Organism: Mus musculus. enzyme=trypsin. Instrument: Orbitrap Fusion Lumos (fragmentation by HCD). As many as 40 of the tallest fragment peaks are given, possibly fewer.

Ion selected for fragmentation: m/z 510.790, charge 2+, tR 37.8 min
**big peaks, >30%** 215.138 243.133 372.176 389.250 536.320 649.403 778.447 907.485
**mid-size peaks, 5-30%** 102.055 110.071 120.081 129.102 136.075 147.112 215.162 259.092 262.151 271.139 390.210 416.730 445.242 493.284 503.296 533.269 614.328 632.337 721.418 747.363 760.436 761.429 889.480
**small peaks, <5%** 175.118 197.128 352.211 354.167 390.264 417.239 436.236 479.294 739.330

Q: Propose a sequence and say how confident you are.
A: {"IEEIFK[GG]K": 0.99}

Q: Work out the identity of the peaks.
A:
147.112,y1
389.250,y2
536.320,y3
649.403,y4
778.447,y5
907.485,y6
243.133,b2
372.176,b3
129.102,y1-H2O
760.436,y5-H2O
889.480,y6-H2O
445.242,y6-H2O^2
354.167,b3-H2O
215.138,a2
259.092,internal-EE
390.210,internal-FK[GG]
503.296,internal-IFK[GG]
632.337,internal-EIFK[GG]
102.055,imm. E
120.081,imm. F